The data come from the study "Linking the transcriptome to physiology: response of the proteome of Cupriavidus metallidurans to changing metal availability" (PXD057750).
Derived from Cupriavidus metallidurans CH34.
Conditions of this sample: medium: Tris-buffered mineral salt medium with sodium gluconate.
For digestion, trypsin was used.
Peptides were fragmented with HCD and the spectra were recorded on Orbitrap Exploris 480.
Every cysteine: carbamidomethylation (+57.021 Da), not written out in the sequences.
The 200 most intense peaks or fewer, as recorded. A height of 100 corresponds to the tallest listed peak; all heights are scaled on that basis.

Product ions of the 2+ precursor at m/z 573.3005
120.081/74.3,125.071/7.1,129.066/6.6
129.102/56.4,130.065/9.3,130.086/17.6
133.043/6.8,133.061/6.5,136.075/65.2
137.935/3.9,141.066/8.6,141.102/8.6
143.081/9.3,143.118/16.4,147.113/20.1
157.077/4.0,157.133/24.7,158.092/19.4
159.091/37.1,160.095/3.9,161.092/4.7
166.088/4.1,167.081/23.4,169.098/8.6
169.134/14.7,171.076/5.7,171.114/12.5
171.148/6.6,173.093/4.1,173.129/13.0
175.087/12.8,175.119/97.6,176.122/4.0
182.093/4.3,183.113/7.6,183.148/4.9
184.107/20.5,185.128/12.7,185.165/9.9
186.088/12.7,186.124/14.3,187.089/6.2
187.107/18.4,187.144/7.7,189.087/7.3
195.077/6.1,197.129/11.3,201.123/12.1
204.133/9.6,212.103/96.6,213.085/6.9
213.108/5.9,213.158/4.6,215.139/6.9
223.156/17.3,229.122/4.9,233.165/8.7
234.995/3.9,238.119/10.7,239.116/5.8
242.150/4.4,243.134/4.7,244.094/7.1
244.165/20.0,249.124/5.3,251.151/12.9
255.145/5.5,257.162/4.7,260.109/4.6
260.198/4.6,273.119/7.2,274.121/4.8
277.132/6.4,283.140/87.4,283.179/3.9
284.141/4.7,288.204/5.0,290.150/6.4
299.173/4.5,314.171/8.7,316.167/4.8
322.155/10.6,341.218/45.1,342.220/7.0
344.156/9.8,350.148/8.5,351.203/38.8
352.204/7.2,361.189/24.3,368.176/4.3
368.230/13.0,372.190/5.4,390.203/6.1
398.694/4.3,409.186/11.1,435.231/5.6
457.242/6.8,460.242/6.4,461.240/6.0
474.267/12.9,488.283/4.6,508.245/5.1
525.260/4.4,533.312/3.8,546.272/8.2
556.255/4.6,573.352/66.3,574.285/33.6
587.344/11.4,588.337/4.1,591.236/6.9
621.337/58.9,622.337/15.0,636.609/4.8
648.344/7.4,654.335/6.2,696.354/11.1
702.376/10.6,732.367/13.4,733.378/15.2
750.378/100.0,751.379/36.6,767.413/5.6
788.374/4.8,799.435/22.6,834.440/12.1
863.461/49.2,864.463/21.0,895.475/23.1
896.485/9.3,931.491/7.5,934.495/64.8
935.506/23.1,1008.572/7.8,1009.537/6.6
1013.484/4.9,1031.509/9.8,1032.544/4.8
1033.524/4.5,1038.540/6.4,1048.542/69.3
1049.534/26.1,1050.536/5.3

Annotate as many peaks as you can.
175.119,y1
474.267,y4
621.337,y5
750.378,y6
863.461,y7
934.495,y8
1048.542,y9
212.103,b2
283.140,b3
525.260,b5
158.092,y1-NH3
273.119,y2-NH3
344.156,y3-NH3
457.242,y4-NH3
732.367,y6-H2O
1031.509,y9-NH3
195.077,b2-NH3
508.245,b5-NH3
767.413,b7-H2O
184.107,a2
255.145,a3
157.133,int AI-CO
185.128,int AI
186.088,int NA
215.139,int IE-CO
243.134,int IE
299.173,int NAI
314.171,int AIE
372.190,int IEF-H2O
390.203,int IEF
461.240,int AIEF
120.081,imm(F)
176.122,y1 M+1
213.108,b2 M+1
284.141,b3 M+1
622.337,y5 M+1
751.379,y6 M+1
864.463,y7 M+1
935.506,y8 M+1

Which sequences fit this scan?
PNAIEFIADR - 0.99